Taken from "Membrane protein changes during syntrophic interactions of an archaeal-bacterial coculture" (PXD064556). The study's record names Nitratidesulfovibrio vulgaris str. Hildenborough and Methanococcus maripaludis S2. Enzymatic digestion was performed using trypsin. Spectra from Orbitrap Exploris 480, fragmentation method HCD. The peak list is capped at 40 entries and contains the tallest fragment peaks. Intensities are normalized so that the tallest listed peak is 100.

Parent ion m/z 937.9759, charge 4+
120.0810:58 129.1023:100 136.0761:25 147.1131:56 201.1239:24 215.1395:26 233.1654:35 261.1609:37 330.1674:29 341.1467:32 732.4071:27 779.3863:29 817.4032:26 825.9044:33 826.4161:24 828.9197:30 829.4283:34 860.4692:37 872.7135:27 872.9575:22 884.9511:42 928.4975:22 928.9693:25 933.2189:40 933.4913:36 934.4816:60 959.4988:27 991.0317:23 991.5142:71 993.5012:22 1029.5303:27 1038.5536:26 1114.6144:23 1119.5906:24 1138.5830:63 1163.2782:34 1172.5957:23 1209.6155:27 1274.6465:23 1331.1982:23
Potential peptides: {"ISEEDLKITIDGENVTLDLPENTAFMQNLQMVK": "90%"}
Modified residues: none
Formula: C162H266N40O57S2
From protein: peptidylprolyl isomerase (slyD, Q6LZQ2)
Protein positions: 166-198
Measured neutral mass: 3747.874 Da
Residues whose order the peaks leave open: I1-S2, E4-I8, T9-N14, T16-D18, P20-T23, N28-V32
Fragment annotation: {"y1 +K": 147.11, "y6": 732.41, "y7 +Q": 860.47, "y8 +M": 991.51, "y9 +F": 1138.58, "y10 +A": 1209.62, "y14++": 825.90, "b2 +IS": 201.12, "b3 +E": 330.17, "b8": 928.50, "b14++": 779.39, "b15++ +V": 828.92, "b18++ +TLD": 993.50, "y1-H2O": 129.10, "internal-IT": 215.14, "internal-PEN": 341.15, "imm(F)": 120.08, "b15++ iso1": 829.43}